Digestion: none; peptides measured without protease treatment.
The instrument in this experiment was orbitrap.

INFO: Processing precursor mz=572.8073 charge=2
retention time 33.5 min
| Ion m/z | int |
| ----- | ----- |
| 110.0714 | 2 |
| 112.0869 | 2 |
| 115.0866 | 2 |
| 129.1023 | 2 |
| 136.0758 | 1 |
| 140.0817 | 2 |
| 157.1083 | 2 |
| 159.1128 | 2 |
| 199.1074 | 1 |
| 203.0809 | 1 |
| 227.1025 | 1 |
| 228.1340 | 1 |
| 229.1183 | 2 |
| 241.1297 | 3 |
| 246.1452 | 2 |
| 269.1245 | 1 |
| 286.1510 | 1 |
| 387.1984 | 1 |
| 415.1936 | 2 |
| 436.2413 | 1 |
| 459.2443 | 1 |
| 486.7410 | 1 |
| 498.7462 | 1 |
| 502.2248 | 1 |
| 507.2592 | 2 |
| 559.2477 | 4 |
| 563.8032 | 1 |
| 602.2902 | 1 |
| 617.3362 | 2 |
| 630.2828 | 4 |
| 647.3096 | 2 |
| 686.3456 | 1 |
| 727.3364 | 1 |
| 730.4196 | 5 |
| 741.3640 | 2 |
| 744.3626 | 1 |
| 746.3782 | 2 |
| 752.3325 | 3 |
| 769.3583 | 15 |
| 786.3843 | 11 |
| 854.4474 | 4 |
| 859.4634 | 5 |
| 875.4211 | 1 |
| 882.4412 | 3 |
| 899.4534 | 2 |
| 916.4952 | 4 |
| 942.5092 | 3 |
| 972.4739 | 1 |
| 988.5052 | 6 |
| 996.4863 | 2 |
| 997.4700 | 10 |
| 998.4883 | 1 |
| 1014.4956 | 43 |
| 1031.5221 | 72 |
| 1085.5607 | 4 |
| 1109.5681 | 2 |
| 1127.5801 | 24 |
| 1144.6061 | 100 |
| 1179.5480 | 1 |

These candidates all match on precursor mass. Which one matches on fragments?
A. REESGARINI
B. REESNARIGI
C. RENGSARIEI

The answer is A.

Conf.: firm
Interpreted peaks:
112.0869 R-NH3 immonium
228.1340 y2-H2O
229.1183 y2-NH3
246.1452 y2
269.1245 b2-NH3
286.1510 b2
387.1984 a3
415.1936 b3
498.7462 b9-NH3 2+
502.2248 b4
507.2592 b9 2+
559.2477 b5
563.8032 prec-H2O 2+
602.2902 a6
630.2828 b6
730.4196 y7
769.3583 b7-NH3
786.3843 b7
859.4634 y8
882.4412 b8-NH3
988.5052 y9
996.4863 b9-NH3
1144.6061 prec